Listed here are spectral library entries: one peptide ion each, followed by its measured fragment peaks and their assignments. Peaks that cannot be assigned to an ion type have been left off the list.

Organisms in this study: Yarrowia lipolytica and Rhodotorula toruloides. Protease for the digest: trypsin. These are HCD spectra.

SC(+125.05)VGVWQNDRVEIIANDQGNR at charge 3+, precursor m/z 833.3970
175.119 7 y(1)
288.100 10 a(2)
316.094 23 b(2)
474.239 8 y(4)
692.866 10 y(12)(2+)
774.356 10 y(7)
807.395 24 y(14)(2+)
871.430 21 y(15)(2+)
964.469 100 y(16)(2+)
1000.512 7 y(9)
1014.005 17 y(17)(2+)
1042.515 76 y(18)(2+)
1092.050 37 y(19)(2+)
ID confidence: 0.99

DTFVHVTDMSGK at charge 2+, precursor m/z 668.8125
110.070 34 imm(H)
120.079 45 imm(F)
129.101 19 y(1)-H2O
147.111 12 y(1)
204.133 20 y(2)
237.134 13 int. VH
291.166 14 y(3)
346.138 41 b(3)-H2O
364.149 24 b(3)
422.205 23 y(4)
437.705 34 y(8)(2+)
487.239 20 y(9)(2+)
560.773 21 y(10)(2+)
600.278 25 b(5)
611.296 23 y(11)(2+)
638.280 35 y(6)
659.803 22 precursor-H2O(2+)
699.343 19 b(6)
737.343 41 y(7)
856.402 11 y(8)-H2O
874.404 100 y(8)
915.412 20 b(8)
973.471 24 y(9)
1120.554 11 y(10)
ID confidence: 0.99

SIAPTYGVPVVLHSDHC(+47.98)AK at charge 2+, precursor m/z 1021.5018
147.111 5 y(1)
173.127 10 a(2)
199.107 6 int. PT
201.121 11 b(2)
218.149 6 y(2)
369.143 9 y(3)
419.191 12 int. PTYG
506.203 11 y(4)
518.261 18 int. PTYGV
615.308 8 b(6)-H2O
627.293 6 y(11)(2+)
708.262 10 y(6)
771.396 10 b(8)-H2O
786.878 7 y(14)(2+)
789.417 14 b(8)
845.319 18 y(7)
876.923 15 y(16)-H2O(2+)
885.927 76 y(16)(2+)
912.438 5 y(17)-H2O(2+)
921.446 36 y(17)(2+)
958.406 17 y(8)
1012.490 7 precursor-H2O(2+)
1057.480 20 y(9)
1235.587 11 y(11)-H2O
1253.594 100 y(11)
1352.668 8 y(12)
1409.684 19 y(13)
1572.745 7 y(14)
1770.843 5 y(16)
ID confidence: 0.90